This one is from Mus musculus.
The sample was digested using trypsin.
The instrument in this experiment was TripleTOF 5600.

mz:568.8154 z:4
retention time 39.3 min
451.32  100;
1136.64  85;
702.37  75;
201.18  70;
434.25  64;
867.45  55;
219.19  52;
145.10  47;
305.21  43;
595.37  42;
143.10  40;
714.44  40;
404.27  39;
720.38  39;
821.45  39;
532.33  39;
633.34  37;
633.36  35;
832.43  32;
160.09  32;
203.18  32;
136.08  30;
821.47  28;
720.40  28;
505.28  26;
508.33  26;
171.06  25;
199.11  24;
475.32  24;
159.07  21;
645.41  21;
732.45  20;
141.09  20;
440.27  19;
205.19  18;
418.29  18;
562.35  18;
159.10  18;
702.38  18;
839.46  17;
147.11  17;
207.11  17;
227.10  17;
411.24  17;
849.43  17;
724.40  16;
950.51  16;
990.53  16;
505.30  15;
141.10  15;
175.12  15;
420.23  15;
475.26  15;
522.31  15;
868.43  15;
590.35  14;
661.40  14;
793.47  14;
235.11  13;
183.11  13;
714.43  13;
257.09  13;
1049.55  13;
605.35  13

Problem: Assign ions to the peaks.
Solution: y1 451.32; b4-H2O 702.37; b1 434.25; b5 867.45; cleaved tag 305.21; y3 595.37; b4 720.38; b3 633.36; y5 821.47; y2 508.33; a5 839.46; y5++ 411.24; b5-H2O 849.43; y6 950.51; b2 505.30; b7-H2O 1049.55; a3 605.35

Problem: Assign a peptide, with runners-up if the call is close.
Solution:
1) [iTRAQ8plex]-EAQSFISAAIEPESGK[iTRAQ8plex] | 0.90

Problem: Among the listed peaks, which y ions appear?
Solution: y1, y2, y3, y5 and y6.

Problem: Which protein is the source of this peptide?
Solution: Splicing regulatory glutamine/lysine-rich protein 1 (Srek1, Q8BZX4), residues 171 to 186.